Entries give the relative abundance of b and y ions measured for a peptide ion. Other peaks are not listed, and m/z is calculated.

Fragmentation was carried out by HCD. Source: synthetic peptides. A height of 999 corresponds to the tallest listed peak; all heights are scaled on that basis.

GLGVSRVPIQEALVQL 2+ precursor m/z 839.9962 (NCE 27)
```text
1419.832|330 [b14]
1352.790|20 [y12]
1320.763|200 [b13]
1207.679|130 [b12]
1136.642|60 [b11]
1010.588|20 [y9]
1007.600|70 [b10]
879.541|70 [b9]
774.449|40 [b15²⁺]
710.420|150 [b14²⁺]
669.404|200 [b7]
660.885|460 [b13²⁺]
604.343|999 [b12²⁺]
570.336|70 [b6]
568.825|330 [b11²⁺]
543.350|10 [y5]
504.303|60 [b10²⁺]
472.313|20 [y4]
359.229|140 [y3]
327.203|20 [b4]
260.160|410 [y2]
228.134|230 [b3]
171.113|20 [b2]
132.102|10 [y1]
```

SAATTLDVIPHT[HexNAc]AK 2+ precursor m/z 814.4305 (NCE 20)
```text
1196.652|80 [y9]
1083.568|300 [y8]
968.541|190 [y7]
872.472|440 [b9]
869.473|400 [y6]
759.388|300 [b8]
756.389|999 [y5]
741.378|190 [b13²⁺]
735.396|80 [y12²⁺]
699.877|60 [y11²⁺]
660.320|100 [b7]
649.354|60 [y10²⁺]
545.293|70 [b6]
331.161|70 [b4]
230.114|50 [b3]
218.150|50 [y2]
```

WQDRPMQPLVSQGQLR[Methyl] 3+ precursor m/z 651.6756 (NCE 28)
```text
1251.630|50 [b10]
1152.562|130 [b9]
1011.595|330 [y9]
942.425|589 [b7]
914.542|70 [y8]
883.970|130 [y15²⁺]
819.941|190 [y14²⁺]
814.366|80 [b6]
801.458|689 [y7]
762.427|20 [y13²⁺]
702.389|999 [y6]
684.377|10 [y12²⁺]
669.835|30 [b11²⁺]
626.319|80 [b10²⁺]
615.357|220 [y5]
586.273|40 [b4]
576.785|180 [b9²⁺]
520.243|310 [b8²⁺]
506.301|170 [y9²⁺]
487.299|300 [y4]
471.716|370 [b7²⁺]
430.277|30 [y3]
407.687|40 [b6²⁺]
401.233|20 [y7²⁺]
351.698|10 [y6²⁺]
315.145|50 [b2]
302.219|20 [y2]
189.135|50 [y1]
```

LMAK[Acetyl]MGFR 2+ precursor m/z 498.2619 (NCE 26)
```text
882.432|180 [y7]
751.392|999 [y6]
680.355|180 [y5]
510.249|230 [y4]
486.274|40 [b4]
441.720|140 [y7²⁺]
379.209|120 [y3]
376.200|120 [y6²⁺]
340.681|30 [y5²⁺]
322.187|20 [y2]
316.169|30 [b3]
245.132|210 [b2]
175.119|20 [y1]
```

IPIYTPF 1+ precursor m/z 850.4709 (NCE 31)
```text
737.387|110 [y6]
588.339|420 [b5]
487.292|440 [b4]
364.187|330 [y3]
324.228|330 [b3]
263.139|999 [y2]
211.144|969 [b2]
```

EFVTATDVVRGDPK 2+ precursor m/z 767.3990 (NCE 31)
```text
1290.632|689 [b12]
1257.680|70 [y12]
1158.611|270 [y11]
1118.584|20 [b10]
1057.564|150 [y10]
986.527|180 [y9]
885.479|70 [y8]
770.452|70 [y7]
702.878|20 [y13²⁺]
671.383|30 [y6]
629.344|50 [y12²⁺]
579.809|30 [y11²⁺]
572.315|20 [y5]
548.271|10 [b5]
477.234|30 [b4]
416.214|10 [y4]
376.187|60 [b3]
277.118|280 [b2]
244.166|999 [y2]
147.113|60 [y1]
```

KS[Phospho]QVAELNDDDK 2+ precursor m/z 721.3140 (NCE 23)
```text
1313.526|783 [y11]
1295.515|375 [b11]
1180.488|465 [b10]
1065.461|375 [b9]
950.434|352 [b8]
919.400|999 [y8]
848.363|795 [y7]
836.391|318 [b7]
723.307|454 [b6]
719.321|920 [y6]
606.237|624 [y5]
594.265|307 [b5]
492.194|375 [y4]
377.167|386 [y3]
262.140|897 [y2]
147.113|511 [y1]
```